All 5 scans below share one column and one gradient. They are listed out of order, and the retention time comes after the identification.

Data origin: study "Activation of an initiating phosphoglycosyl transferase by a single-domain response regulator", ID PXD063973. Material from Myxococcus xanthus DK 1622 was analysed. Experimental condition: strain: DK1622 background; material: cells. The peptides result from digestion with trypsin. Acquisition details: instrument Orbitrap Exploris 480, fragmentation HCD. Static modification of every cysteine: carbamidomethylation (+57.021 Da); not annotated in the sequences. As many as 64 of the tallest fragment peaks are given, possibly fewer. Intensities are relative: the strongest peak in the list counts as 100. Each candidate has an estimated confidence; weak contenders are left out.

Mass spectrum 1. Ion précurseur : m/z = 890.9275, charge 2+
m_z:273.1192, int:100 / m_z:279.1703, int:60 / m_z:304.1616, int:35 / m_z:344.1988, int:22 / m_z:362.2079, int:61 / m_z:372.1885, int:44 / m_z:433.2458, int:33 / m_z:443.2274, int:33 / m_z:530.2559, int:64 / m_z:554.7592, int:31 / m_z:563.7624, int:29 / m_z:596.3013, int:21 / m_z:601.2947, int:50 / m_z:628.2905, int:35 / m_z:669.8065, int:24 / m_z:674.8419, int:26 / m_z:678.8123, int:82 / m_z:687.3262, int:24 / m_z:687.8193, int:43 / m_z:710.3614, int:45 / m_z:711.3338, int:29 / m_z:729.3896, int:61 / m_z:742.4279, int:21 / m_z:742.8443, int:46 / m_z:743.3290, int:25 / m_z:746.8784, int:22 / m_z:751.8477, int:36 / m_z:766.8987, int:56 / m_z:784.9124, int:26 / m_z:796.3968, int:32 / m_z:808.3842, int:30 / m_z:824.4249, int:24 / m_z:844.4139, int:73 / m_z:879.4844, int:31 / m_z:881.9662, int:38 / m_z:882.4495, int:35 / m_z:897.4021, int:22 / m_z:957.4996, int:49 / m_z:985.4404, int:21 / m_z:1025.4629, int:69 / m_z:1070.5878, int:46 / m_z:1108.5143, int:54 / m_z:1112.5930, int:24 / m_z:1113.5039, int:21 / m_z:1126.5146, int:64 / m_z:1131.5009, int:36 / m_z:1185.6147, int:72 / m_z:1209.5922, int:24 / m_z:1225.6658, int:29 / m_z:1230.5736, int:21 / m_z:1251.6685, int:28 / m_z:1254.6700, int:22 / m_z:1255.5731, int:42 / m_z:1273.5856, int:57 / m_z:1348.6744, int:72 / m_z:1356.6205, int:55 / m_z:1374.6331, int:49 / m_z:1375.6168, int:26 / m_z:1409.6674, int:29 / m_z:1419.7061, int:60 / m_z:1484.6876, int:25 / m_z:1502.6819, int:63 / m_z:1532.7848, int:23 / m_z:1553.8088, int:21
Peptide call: SGQVATDHTGATFTQLF, 0.99
Annotation:
m_z:273.1192, int:100, assignment:b3 / m_z:279.1703, int:60, assignment:y2 / m_z:304.1616, int:35, assignment:unassigned / m_z:344.1988, int:22, assignment:unassigned / m_z:362.2079, int:61, assignment:unassigned / m_z:372.1885, int:44, assignment:b4 / m_z:433.2458, int:33, assignment:unassigned / m_z:443.2274, int:33, assignment:b5 / m_z:530.2559, int:64, assignment:unassigned / m_z:554.7592, int:31, assignment:b12-H2O²⁺ / m_z:563.7624, int:29, assignment:b12²⁺ / m_z:596.3013, int:21, assignment:unassigned / m_z:601.2947, int:50, assignment:unassigned / m_z:628.2905, int:35, assignment:b13-H2O²⁺ / m_z:669.8065, int:24, assignment:unassigned / m_z:674.8419, int:26, assignment:unassigned / m_z:678.8123, int:82, assignment:b14-H2O²⁺ / m_z:687.3262, int:24, assignment:unassigned / m_z:687.8193, int:43, assignment:b14²⁺ / m_z:710.3614, int:45, assignment:unassigned / m_z:711.3338, int:29, assignment:unassigned / m_z:729.3896, int:61, assignment:unassigned / m_z:742.4279, int:21, assignment:unassigned / m_z:742.8443, int:46, assignment:b15-H2O²⁺ / m_z:743.3290, int:25, assignment:b15-NH3²⁺ / m_z:746.8784, int:22, assignment:unassigned / m_z:751.8477, int:36, assignment:b15²⁺ / m_z:766.8987, int:56, assignment:unassigned / m_z:784.9124, int:26, assignment:unassigned / m_z:796.3968, int:32, assignment:unassigned / m_z:808.3842, int:30, assignment:b16²⁺ / m_z:824.4249, int:24, assignment:unassigned / m_z:844.4139, int:73, assignment:unassigned / m_z:879.4844, int:31, assignment:unassigned / m_z:881.9662, int:38, assignment:unassigned / m_z:882.4495, int:35, assignment:unassigned / m_z:897.4021, int:22, assignment:b9 / m_z:957.4996, int:49, assignment:unassigned / m_z:985.4404, int:21, assignment:unassigned / m_z:1025.4629, int:69, assignment:b11 / m_z:1070.5878, int:46, assignment:unassigned / m_z:1108.5143, int:54, assignment:b12-H2O / m_z:1112.5930, int:24, assignment:unassigned / m_z:1113.5039, int:21, assignment:unassigned / m_z:1126.5146, int:64, assignment:b12 / m_z:1131.5009, int:36, assignment:unassigned / m_z:1185.6147, int:72, assignment:unassigned / m_z:1209.5922, int:24, assignment:unassigned / m_z:1225.6658, int:29, assignment:unassigned / m_z:1230.5736, int:21, assignment:unassigned / m_z:1251.6685, int:28, assignment:unassigned / m_z:1254.6700, int:22, assignment:unassigned / m_z:1255.5731, int:42, assignment:b13-H2O / m_z:1273.5856, int:57, assignment:b13 / m_z:1348.6744, int:72, assignment:unassigned / m_z:1356.6205, int:55, assignment:b14-H2O / m_z:1374.6331, int:49, assignment:b14 / m_z:1375.6168, int:26, assignment:unassigned / m_z:1409.6674, int:29, assignment:y13 / m_z:1419.7061, int:60, assignment:unassigned / m_z:1484.6876, int:25, assignment:b15-H2O / m_z:1502.6819, int:63, assignment:b15 / m_z:1532.7848, int:23, assignment:unassigned / m_z:1553.8088, int:21, assignment:unassigned
Eluted at 30.9 min

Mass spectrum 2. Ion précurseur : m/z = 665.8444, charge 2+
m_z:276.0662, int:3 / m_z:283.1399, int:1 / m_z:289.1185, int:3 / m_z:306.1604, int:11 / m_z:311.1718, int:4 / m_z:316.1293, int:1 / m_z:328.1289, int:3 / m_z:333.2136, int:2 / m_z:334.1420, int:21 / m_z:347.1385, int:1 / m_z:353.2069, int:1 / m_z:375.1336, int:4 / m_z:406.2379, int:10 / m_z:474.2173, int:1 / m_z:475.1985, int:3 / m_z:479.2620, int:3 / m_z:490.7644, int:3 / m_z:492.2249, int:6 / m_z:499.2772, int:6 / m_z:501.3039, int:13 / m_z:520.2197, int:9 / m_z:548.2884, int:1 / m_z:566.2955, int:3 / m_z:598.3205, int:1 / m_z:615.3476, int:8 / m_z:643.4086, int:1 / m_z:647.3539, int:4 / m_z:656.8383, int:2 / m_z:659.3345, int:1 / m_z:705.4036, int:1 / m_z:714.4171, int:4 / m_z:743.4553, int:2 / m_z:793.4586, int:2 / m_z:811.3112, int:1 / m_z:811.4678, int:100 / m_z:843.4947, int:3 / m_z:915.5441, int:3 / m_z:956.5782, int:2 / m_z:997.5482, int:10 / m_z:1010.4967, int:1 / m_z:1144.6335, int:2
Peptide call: GEFWPVNPASVK, 0.99
Annotation:
m_z:276.0662, int:3, assignment:unassigned / m_z:283.1399, int:1, assignment:NPA internal / m_z:289.1185, int:3, assignment:unassigned / m_z:306.1604, int:11, assignment:unassigned / m_z:311.1718, int:4, assignment:PVN internal / m_z:316.1293, int:1, assignment:b3-H2O / m_z:328.1289, int:3, assignment:unassigned / m_z:333.2136, int:2, assignment:y3 / m_z:334.1420, int:21, assignment:b3 / m_z:347.1385, int:1, assignment:unassigned / m_z:353.2069, int:1, assignment:unassigned / m_z:375.1336, int:4, assignment:unassigned / m_z:406.2379, int:10, assignment:y8²⁺ / m_z:474.2173, int:1, assignment:unassigned / m_z:475.1985, int:3, assignment:unassigned / m_z:479.2620, int:3, assignment:PVNPA internal / m_z:490.7644, int:3, assignment:y9-NH3²⁺ / m_z:492.2249, int:6, assignment:a4 / m_z:499.2772, int:6, assignment:y9²⁺ / m_z:501.3039, int:13, assignment:y5 / m_z:520.2197, int:9, assignment:b4 / m_z:548.2884, int:1, assignment:unassigned / m_z:566.2955, int:3, assignment:PVNPAS internal / m_z:598.3205, int:1, assignment:y6-NH3 / m_z:615.3476, int:8, assignment:y6 / m_z:643.4086, int:1, assignment:unassigned / m_z:647.3539, int:4, assignment:unassigned / m_z:656.8383, int:2, assignment:precursor-H2O²⁺ / m_z:659.3345, int:1, assignment:unassigned / m_z:705.4036, int:1, assignment:unassigned / m_z:714.4171, int:4, assignment:y7 / m_z:743.4553, int:2, assignment:unassigned / m_z:793.4586, int:2, assignment:y8-H2O / m_z:811.3112, int:1, assignment:unassigned / m_z:811.4678, int:100, assignment:y8 / m_z:843.4947, int:3, assignment:unassigned / m_z:915.5441, int:3, assignment:unassigned / m_z:956.5782, int:2, assignment:unassigned / m_z:997.5482, int:10, assignment:y9 / m_z:1010.4967, int:1, assignment:unassigned / m_z:1144.6335, int:2, assignment:unassigned
Eluted at 28.8 min

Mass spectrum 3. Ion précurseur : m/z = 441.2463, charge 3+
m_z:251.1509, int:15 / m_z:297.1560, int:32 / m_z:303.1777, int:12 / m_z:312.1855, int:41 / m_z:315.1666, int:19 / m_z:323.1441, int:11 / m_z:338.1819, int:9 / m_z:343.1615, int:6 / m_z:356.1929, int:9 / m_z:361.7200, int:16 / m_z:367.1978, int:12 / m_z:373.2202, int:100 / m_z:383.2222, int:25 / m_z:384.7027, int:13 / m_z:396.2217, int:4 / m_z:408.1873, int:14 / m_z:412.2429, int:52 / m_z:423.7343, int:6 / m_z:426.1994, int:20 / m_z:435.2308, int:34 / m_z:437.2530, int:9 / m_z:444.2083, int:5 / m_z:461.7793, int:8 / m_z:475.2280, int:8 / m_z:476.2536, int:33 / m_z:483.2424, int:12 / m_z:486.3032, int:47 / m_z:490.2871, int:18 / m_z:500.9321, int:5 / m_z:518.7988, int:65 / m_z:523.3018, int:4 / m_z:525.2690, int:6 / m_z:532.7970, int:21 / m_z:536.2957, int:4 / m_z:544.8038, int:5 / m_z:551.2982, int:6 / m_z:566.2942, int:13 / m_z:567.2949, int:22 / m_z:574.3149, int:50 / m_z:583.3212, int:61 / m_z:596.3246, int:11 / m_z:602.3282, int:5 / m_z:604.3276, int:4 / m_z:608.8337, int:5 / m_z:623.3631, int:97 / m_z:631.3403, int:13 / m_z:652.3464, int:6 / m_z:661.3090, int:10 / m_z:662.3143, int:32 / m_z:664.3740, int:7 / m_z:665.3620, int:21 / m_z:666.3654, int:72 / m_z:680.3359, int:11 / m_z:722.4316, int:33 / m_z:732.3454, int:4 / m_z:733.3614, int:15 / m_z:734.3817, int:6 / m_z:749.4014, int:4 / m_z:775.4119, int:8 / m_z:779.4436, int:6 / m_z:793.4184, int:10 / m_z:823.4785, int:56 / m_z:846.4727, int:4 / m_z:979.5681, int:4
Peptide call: GVEGGVTVHIPTR, 0.99
Annotation:
m_z:251.1509, int:15, assignment:HI internal / m_z:297.1560, int:32, assignment:unassigned / m_z:303.1777, int:12, assignment:y5-H2O²⁺ / m_z:312.1855, int:41, assignment:y5²⁺ / m_z:315.1666, int:19, assignment:a4 / m_z:323.1441, int:11, assignment:unassigned / m_z:338.1819, int:9, assignment:TVH internal / m_z:343.1615, int:6, assignment:b4 / m_z:356.1929, int:9, assignment:y3-NH3 / m_z:361.7200, int:16, assignment:y6²⁺ / m_z:367.1978, int:12, assignment:unassigned / m_z:373.2202, int:100, assignment:y3 / m_z:383.2222, int:25, assignment:unassigned / m_z:384.7027, int:13, assignment:unassigned / m_z:396.2217, int:4, assignment:unassigned / m_z:408.1873, int:14, assignment:unassigned / m_z:412.2429, int:52, assignment:y7²⁺ / m_z:423.7343, int:6, assignment:unassigned / m_z:426.1994, int:20, assignment:unassigned / m_z:435.2308, int:34, assignment:unassigned / m_z:437.2530, int:9, assignment:VTVH internal / m_z:444.2083, int:5, assignment:unassigned / m_z:461.7793, int:8, assignment:y8²⁺ / m_z:475.2280, int:8, assignment:unassigned / m_z:476.2536, int:33, assignment:unassigned / m_z:483.2424, int:12, assignment:unassigned / m_z:486.3032, int:47, assignment:y4 / m_z:490.2871, int:18, assignment:y9²⁺ / m_z:500.9321, int:5, assignment:unassigned / m_z:518.7988, int:65, assignment:y10²⁺ / m_z:523.3018, int:4, assignment:unassigned / m_z:525.2690, int:6, assignment:unassigned / m_z:532.7970, int:21, assignment:unassigned / m_z:536.2957, int:4, assignment:unassigned / m_z:544.8038, int:5, assignment:unassigned / m_z:551.2982, int:6, assignment:unassigned / m_z:566.2942, int:13, assignment:unassigned / m_z:567.2949, int:22, assignment:unassigned / m_z:574.3149, int:50, assignment:b12²⁺ / m_z:583.3212, int:61, assignment:y11²⁺ / m_z:596.3246, int:11, assignment:unassigned / m_z:602.3282, int:5, assignment:unassigned / m_z:604.3276, int:4, assignment:unassigned / m_z:608.8337, int:5, assignment:unassigned / m_z:623.3631, int:97, assignment:y5 / m_z:631.3403, int:13, assignment:unassigned / m_z:652.3464, int:6, assignment:unassigned / m_z:661.3090, int:10, assignment:unassigned / m_z:662.3143, int:32, assignment:unassigned / m_z:664.3740, int:7, assignment:unassigned / m_z:665.3620, int:21, assignment:unassigned / m_z:666.3654, int:72, assignment:unassigned / m_z:680.3359, int:11, assignment:unassigned / m_z:722.4316, int:33, assignment:y6 / m_z:732.3454, int:4, assignment:unassigned / m_z:733.3614, int:15, assignment:unassigned / m_z:734.3817, int:6, assignment:unassigned / m_z:749.4014, int:4, assignment:unassigned / m_z:775.4119, int:8, assignment:unassigned / m_z:779.4436, int:6, assignment:unassigned / m_z:793.4184, int:10, assignment:unassigned / m_z:823.4785, int:56, assignment:y7 / m_z:846.4727, int:4, assignment:unassigned / m_z:979.5681, int:4, assignment:y9
Eluted at 19.2 min

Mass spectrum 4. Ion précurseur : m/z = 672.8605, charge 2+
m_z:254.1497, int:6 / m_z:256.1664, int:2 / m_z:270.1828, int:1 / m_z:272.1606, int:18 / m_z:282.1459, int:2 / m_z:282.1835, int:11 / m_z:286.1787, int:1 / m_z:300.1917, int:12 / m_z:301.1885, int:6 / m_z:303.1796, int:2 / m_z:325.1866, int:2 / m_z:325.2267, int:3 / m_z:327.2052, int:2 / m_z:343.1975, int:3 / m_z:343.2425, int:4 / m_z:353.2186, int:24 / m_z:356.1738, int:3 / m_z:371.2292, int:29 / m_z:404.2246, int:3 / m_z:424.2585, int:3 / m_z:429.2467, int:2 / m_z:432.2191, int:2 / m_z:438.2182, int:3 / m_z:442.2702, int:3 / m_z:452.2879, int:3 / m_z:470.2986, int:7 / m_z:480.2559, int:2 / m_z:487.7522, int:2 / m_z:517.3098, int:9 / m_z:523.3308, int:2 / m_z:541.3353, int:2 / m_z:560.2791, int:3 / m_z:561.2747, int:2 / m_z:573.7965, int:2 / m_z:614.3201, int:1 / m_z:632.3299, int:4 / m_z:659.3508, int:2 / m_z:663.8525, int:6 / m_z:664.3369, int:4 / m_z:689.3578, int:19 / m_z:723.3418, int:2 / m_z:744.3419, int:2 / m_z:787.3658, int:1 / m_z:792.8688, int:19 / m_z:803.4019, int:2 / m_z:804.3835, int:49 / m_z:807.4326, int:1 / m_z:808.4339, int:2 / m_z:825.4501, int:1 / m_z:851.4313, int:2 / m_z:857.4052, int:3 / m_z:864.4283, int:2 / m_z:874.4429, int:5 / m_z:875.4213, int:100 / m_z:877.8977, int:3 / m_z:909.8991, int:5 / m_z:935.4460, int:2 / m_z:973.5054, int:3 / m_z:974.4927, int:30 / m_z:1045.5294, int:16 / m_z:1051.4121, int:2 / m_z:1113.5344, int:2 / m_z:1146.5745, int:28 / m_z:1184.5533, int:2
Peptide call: VVTAVAN[+0.9840]GDLTQR, 0.99
Annotation:
m_z:254.1497, int:6, assignment:VTA-H2O internal / m_z:256.1664, int:2, assignment:unassigned / m_z:270.1828, int:1, assignment:unassigned / m_z:272.1606, int:18, assignment:VTA internal / m_z:282.1459, int:2, assignment:unassigned / m_z:282.1835, int:11, assignment:b3-H2O / m_z:286.1787, int:1, assignment:unassigned / m_z:300.1917, int:12, assignment:b3 / m_z:301.1885, int:6, assignment:unassigned / m_z:303.1796, int:2, assignment:y2 / m_z:325.1866, int:2, assignment:LTQ-H2O internal / m_z:325.2267, int:3, assignment:unassigned / m_z:327.2052, int:2, assignment:unassigned / m_z:343.1975, int:3, assignment:LTQ internal / m_z:343.2425, int:4, assignment:unassigned / m_z:353.2186, int:24, assignment:b4-H2O / m_z:356.1738, int:3, assignment:unassigned / m_z:371.2292, int:29, assignment:b4 / m_z:404.2246, int:3, assignment:y3 / m_z:424.2585, int:3, assignment:unassigned / m_z:429.2467, int:2, assignment:unassigned / m_z:432.2191, int:2, assignment:unassigned / m_z:438.2182, int:3, assignment:y8²⁺ / m_z:442.2702, int:3, assignment:unassigned / m_z:452.2879, int:3, assignment:b5-H2O / m_z:470.2986, int:7, assignment:b5 / m_z:480.2559, int:2, assignment:unassigned / m_z:487.7522, int:2, assignment:y9²⁺ / m_z:517.3098, int:9, assignment:y4 / m_z:523.3308, int:2, assignment:b6-H2O / m_z:541.3353, int:2, assignment:b6 / m_z:560.2791, int:3, assignment:unassigned / m_z:561.2747, int:2, assignment:unassigned / m_z:573.7965, int:2, assignment:y11²⁺ / m_z:614.3201, int:1, assignment:y5-H2O / m_z:632.3299, int:4, assignment:y5 / m_z:659.3508, int:2, assignment:unassigned / m_z:663.8525, int:6, assignment:precursor-H2O²⁺ / m_z:664.3369, int:4, assignment:unassigned / m_z:689.3578, int:19, assignment:y6 / m_z:723.3418, int:2, assignment:unassigned / m_z:744.3419, int:2, assignment:unassigned / m_z:787.3658, int:1, assignment:y7-NH3 / m_z:792.8688, int:19, assignment:unassigned / m_z:803.4019, int:2, assignment:unassigned / m_z:804.3835, int:49, assignment:y7 / m_z:807.4326, int:1, assignment:unassigned / m_z:808.4339, int:2, assignment:unassigned / m_z:825.4501, int:1, assignment:unassigned / m_z:851.4313, int:2, assignment:unassigned / m_z:857.4052, int:3, assignment:y8-H2O / m_z:864.4283, int:2, assignment:unassigned / m_z:874.4429, int:5, assignment:unassigned / m_z:875.4213, int:100, assignment:y8 / m_z:877.8977, int:3, assignment:unassigned / m_z:909.8991, int:5, assignment:unassigned / m_z:935.4460, int:2, assignment:unassigned / m_z:973.5054, int:3, assignment:unassigned / m_z:974.4927, int:30, assignment:y9 / m_z:1045.5294, int:16, assignment:y10 / m_z:1051.4121, int:2, assignment:unassigned / m_z:1113.5344, int:2, assignment:unassigned / m_z:1146.5745, int:28, assignment:y11 / m_z:1184.5533, int:2, assignment:unassigned
Eluted at 17.0 min

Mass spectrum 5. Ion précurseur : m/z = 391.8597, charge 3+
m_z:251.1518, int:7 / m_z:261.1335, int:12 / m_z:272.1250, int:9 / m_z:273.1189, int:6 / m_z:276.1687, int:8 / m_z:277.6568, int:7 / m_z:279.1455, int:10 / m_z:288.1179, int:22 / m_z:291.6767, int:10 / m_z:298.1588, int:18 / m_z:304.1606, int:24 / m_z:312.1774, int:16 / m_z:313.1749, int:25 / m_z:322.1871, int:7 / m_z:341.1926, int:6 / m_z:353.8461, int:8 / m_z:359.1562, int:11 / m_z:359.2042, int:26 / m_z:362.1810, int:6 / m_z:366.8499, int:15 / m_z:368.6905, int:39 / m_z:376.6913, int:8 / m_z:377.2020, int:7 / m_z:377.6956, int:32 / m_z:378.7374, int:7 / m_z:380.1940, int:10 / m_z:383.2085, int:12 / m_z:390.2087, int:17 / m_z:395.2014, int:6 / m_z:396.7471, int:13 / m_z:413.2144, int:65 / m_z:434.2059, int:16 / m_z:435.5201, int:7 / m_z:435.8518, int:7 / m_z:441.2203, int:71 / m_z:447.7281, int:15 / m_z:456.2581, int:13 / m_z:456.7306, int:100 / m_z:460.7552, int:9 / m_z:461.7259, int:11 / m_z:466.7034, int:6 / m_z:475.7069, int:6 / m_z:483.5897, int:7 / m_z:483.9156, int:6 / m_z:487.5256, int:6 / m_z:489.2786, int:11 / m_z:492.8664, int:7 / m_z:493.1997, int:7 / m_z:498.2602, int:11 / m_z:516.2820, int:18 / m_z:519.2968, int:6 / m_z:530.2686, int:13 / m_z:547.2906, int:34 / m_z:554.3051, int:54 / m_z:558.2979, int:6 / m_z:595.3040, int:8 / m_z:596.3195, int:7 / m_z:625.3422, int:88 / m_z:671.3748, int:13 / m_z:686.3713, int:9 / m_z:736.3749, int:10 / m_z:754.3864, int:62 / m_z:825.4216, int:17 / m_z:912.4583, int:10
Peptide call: GGFSAEALHER, 0.99
Annotation:
m_z:251.1518, int:7, assignment:LH internal / m_z:261.1335, int:12, assignment:unassigned / m_z:272.1250, int:9, assignment:AEA internal / m_z:273.1189, int:6, assignment:unassigned / m_z:276.1687, int:8, assignment:unassigned / m_z:277.6568, int:7, assignment:y4²⁺ / m_z:279.1455, int:10, assignment:unassigned / m_z:288.1179, int:22, assignment:SAE internal / m_z:291.6767, int:10, assignment:unassigned / m_z:298.1588, int:18, assignment:unassigned / m_z:304.1606, int:24, assignment:y2 / m_z:312.1774, int:16, assignment:unassigned / m_z:313.1749, int:25, assignment:y5²⁺ / m_z:322.1871, int:7, assignment:ALH internal / m_z:341.1926, int:6, assignment:unassigned / m_z:353.8461, int:8, assignment:y9³⁺ / m_z:359.1562, int:11, assignment:SAEA internal / m_z:359.2042, int:26, assignment:unassigned / m_z:362.1810, int:6, assignment:LHE-H2O internal / m_z:366.8499, int:15, assignment:unassigned / m_z:368.6905, int:39, assignment:y6-H2O²⁺ / m_z:376.6913, int:8, assignment:unassigned / m_z:377.2020, int:7, assignment:unassigned / m_z:377.6956, int:32, assignment:y6²⁺ / m_z:378.7374, int:7, assignment:unassigned / m_z:380.1940, int:10, assignment:LHE internal / m_z:383.2085, int:12, assignment:unassigned / m_z:390.2087, int:17, assignment:unassigned / m_z:395.2014, int:6, assignment:unassigned / m_z:396.7471, int:13, assignment:unassigned / m_z:413.2144, int:65, assignment:y7²⁺ / m_z:434.2059, int:16, assignment:unassigned / m_z:435.5201, int:7, assignment:unassigned / m_z:435.8518, int:7, assignment:unassigned / m_z:441.2203, int:71, assignment:y3 / m_z:447.7281, int:15, assignment:y8-H2O²⁺ / m_z:456.2581, int:13, assignment:unassigned / m_z:456.7306, int:100, assignment:y8²⁺ / m_z:460.7552, int:9, assignment:unassigned / m_z:461.7259, int:11, assignment:unassigned / m_z:466.7034, int:6, assignment:unassigned / m_z:475.7069, int:6, assignment:unassigned / m_z:483.5897, int:7, assignment:unassigned / m_z:483.9156, int:6, assignment:unassigned / m_z:487.5256, int:6, assignment:unassigned / m_z:489.2786, int:11, assignment:unassigned / m_z:492.8664, int:7, assignment:unassigned / m_z:493.1997, int:7, assignment:unassigned / m_z:498.2602, int:11, assignment:unassigned / m_z:516.2820, int:18, assignment:unassigned / m_z:519.2968, int:6, assignment:unassigned / m_z:530.2686, int:13, assignment:y9²⁺ / m_z:547.2906, int:34, assignment:unassigned / m_z:554.3051, int:54, assignment:y4 / m_z:558.2979, int:6, assignment:unassigned / m_z:595.3040, int:8, assignment:unassigned / m_z:596.3195, int:7, assignment:unassigned / m_z:625.3422, int:88, assignment:y5 / m_z:671.3748, int:13, assignment:unassigned / m_z:686.3713, int:9, assignment:unassigned / m_z:736.3749, int:10, assignment:y6-H2O / m_z:754.3864, int:62, assignment:y6 / m_z:825.4216, int:17, assignment:y7 / m_z:912.4583, int:10, assignment:y8
Eluted at 15.5 min